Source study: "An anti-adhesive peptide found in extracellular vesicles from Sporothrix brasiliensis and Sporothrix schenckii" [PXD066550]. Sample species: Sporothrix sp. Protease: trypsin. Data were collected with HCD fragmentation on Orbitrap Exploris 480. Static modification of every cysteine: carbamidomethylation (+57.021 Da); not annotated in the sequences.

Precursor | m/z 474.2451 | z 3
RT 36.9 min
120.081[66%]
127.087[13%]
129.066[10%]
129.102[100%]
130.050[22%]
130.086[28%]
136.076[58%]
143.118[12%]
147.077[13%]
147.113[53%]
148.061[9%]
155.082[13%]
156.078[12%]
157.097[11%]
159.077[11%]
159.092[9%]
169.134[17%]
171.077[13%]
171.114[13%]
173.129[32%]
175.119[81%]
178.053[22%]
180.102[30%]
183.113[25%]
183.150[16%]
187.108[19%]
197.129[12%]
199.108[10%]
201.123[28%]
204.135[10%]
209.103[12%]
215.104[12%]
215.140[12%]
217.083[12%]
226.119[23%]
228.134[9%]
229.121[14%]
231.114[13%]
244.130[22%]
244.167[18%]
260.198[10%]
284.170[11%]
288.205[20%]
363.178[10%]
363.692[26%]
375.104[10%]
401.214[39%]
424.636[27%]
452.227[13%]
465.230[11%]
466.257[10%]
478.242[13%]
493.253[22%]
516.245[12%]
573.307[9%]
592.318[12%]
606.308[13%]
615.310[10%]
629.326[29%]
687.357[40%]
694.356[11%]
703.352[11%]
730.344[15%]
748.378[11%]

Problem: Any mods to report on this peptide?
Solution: No modification to report.

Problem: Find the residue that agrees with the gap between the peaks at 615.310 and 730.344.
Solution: The residue matching the gap of 115.034 is aspartate (D), residue mass 115.027.

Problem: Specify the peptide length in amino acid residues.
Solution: 13 residues in total.

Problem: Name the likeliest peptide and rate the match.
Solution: HAVQGVVDVDPER - 99%

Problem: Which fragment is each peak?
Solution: 175.119 [y1], 401.214 [y3], 516.245 [y4], 615.310 [y5], 730.344 [y6], 209.103 [b2], 493.253 [b5], 592.318 [b6]

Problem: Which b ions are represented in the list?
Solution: b2, b5 and b6.

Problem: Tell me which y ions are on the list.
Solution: y1, y3, y4, y5 and y6.